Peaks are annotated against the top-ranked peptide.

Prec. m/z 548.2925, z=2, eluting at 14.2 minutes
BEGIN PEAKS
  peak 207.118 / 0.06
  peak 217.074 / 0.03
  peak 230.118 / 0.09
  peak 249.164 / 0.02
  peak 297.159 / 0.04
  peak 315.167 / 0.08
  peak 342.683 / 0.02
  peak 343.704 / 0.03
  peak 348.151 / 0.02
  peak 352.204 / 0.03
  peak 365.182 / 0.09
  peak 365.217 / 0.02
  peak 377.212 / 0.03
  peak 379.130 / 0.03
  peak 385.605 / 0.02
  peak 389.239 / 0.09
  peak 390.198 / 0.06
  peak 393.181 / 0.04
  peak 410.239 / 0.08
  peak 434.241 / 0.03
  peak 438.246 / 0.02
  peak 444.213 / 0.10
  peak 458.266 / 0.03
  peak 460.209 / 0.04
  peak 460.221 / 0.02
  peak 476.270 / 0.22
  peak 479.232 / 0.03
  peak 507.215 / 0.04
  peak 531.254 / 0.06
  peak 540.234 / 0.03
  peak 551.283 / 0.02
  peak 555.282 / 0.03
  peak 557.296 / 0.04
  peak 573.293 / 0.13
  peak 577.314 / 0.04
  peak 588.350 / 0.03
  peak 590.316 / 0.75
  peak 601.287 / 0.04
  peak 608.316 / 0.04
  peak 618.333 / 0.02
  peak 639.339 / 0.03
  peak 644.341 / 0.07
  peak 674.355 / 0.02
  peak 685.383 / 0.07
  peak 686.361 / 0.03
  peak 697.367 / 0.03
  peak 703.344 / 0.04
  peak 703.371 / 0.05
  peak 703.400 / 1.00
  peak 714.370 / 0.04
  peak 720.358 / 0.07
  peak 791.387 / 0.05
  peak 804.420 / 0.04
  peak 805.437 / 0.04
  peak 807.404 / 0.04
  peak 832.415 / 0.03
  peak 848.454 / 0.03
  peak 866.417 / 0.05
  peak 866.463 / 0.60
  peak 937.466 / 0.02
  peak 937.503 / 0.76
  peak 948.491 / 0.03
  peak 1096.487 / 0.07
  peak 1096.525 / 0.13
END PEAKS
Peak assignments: 703.400 is y(6), 937.503 is y(8), 590.316 is y(5), 866.463 is y(7), 476.270 is y(4), 573.293 is y(5)-NH3, 444.213 is internal-NSIE, 365.182 is a(4), 389.239 is y(3), 315.167 is internal-INS, 685.383 is y(6)-H2O, 297.159 is internal-INS-H2O, 393.181 is b(4), 458.266 is y(4)-H2O, 848.454 is y(7)-H2O, 352.204 is y(6) 2+
Sequence: SAAYINSIEK
Probability correct: 99%
Modified residues: none
Molecular formula: C48H78N12O17
Share of listed intensity explained: 67%
Bonds covered: 6 of 9
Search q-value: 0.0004
Neutral mass: 1094.570 Da
Order taken from the database: S1-A2, I8-K10

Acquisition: The digest was prepared with trypsin. Spectra were acquired on timsTOF Pro.